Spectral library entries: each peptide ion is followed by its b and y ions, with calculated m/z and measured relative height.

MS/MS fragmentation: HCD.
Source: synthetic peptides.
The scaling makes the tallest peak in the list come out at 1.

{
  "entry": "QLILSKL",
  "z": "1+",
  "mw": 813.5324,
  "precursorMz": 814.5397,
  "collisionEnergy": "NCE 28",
  "mz_array": [242.150,260.197,347.229,355.234,460.313,468.318,555.350,683.445],
  "intensity_array": [0.130,0.070,0.180,1.000,0.200,0.230,0.180,0.070],
  "annotation": ["b2","y2","y3","b3","y4","b4","b5","b6"]
}

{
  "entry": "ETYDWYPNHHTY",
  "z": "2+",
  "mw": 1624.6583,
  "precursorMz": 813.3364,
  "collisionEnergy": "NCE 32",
  "mz_array": [182.081,231.098,420.188,557.247,695.267,768.342,931.406,1117.485,1232.512],
  "intensity_array": [0.080,0.220,0.260,0.270,0.110,1.000,0.360,0.130,0.090],
  "annotation": ["y1","b2","y3","y4","b5","y6","y7","y8","y9"]
}

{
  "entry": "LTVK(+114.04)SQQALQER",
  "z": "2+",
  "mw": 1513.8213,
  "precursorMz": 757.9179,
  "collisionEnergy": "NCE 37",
  "mz_array": [175.119,215.139,304.162,432.220,545.304,601.318,616.341,744.400,872.458,959.490,1201.628,1300.697],
  "intensity_array": [0.160,0.100,0.100,0.140,0.130,0.020,0.230,0.230,0.250,1.000,0.310,0.110],
  "annotation": ["y1","b2","y2","y3","y4","y9 2+","y5","y6","y7","y8","y9","y10"]
}

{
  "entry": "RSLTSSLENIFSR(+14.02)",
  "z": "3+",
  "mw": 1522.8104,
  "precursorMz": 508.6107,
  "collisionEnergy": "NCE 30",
  "mz_array": [189.135,229.640,276.167,357.224,423.235,437.735,458.272,494.757,536.319,545.304,551.299,584.304,632.336,650.362,745.420,779.405,874.463,892.489,988.506],
  "intensity_array": [0.090,0.030,0.220,0.050,1.000,0.010,0.090,0.010,0.250,0.110,0.040,0.010,0.680,0.570,0.450,0.340,0.310,0.030,0.370],
  "annotation": ["y1","b4 2+","y2","b3","y3","b8 2+","b4","b9 2+","y4","b5","b10 2+","y10 2+","b6","y5","b7","y6","b8","y7","b9"]
}

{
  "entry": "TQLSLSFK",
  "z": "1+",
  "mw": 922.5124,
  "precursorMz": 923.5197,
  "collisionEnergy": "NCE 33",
  "mz_array": [147.113,230.114,294.181,343.198,381.213,430.230,494.297,543.314,581.329,630.346,694.413,777.414,822.472],
  "intensity_array": [0.150,1.000,0.240,0.370,0.710,0.310,0.360,0.060,0.570,0.090,0.390,0.020,0.040],
  "annotation": ["y1","b2","y2","b3","y3","b4","y4","b5","y5","b6","y6","b7","y7"]
}

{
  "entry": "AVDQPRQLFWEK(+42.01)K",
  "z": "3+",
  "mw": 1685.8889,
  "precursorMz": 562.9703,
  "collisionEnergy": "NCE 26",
  "mz_array": [171.113,286.140,317.218,446.261,632.340,637.356,701.385,758.899,779.409,795.411,808.433,908.495],
  "intensity_array": [0.100,0.020,0.040,0.020,0.060,0.240,0.140,1.000,0.040,0.010,0.060,0.020],
  "annotation": ["b2","b3","y2","y3","y4","y9 2+","y10 2+","y11 2+","y5","b7","y12 2+","b8"]
}

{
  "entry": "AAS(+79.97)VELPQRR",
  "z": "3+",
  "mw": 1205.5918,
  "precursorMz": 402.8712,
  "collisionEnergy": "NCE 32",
  "mz_array": [143.081,175.119,278.669,310.080,331.220,335.211,399.733,449.267,459.279,556.331,669.415,798.458],
  "intensity_array": [0.260,0.530,0.400,0.040,0.010,0.900,1.000,0.540,0.020,0.330,0.060,0.030],
  "annotation": ["b2","y1","y4 2+","b3","y2","y5 2+","y6 2+","y7 2+","y3","y4","y5","y6"]
}

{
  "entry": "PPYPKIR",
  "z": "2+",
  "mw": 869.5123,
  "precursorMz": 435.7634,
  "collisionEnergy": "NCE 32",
  "mz_array": [175.119,195.113,257.179,288.203,338.711,358.176,387.237,513.351,583.324,676.414,773.467],
  "intensity_array": [0.170,0.080,0.110,0.030,0.120,0.040,0.290,0.900,0.020,0.290,1.000],
  "annotation": ["y1","b2","y4 2+","y2","y5 2+","b3","y6 2+","y4","b5","y5","y6"]
}

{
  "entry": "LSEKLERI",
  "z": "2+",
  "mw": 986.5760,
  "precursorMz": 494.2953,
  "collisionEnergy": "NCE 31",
  "mz_array": [132.102,201.123,288.203,329.716,330.166,394.237,417.246,428.748,437.753,458.261,530.330,571.345,658.425,787.467,856.489,874.499],
  "intensity_array": [0.020,0.120,0.060,0.120,0.010,0.080,0.190,0.140,1.000,0.030,0.480,0.030,0.360,0.330,0.030,0.320],
  "annotation": ["y1","b2","y2","y5 2+","b3","y6 2+","y3","b7 2+","y7 2+","b4","y4","b5","y5","y6","b7","y7"]
}

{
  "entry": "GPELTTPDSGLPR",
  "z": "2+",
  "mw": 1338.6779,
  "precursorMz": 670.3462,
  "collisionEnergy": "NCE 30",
  "mz_array": [155.081,175.119,272.172,284.124,371.198,397.208,421.722,442.277,498.256,529.309,599.304,641.836,644.336,741.389,842.437,943.484,1056.568,1185.611],
  "intensity_array": [0.240,0.020,0.090,0.640,0.020,0.120,0.020,0.020,0.070,0.340,0.040,0.020,0.040,1.000,0.560,0.880,0.280,0.100],
  "annotation": ["b2","y1","y2","b3","y7 2+","b4","y8 2+","y4","b5","y5","b6","y12 2+","y6","y7","y8","y9","y10","y11"]
}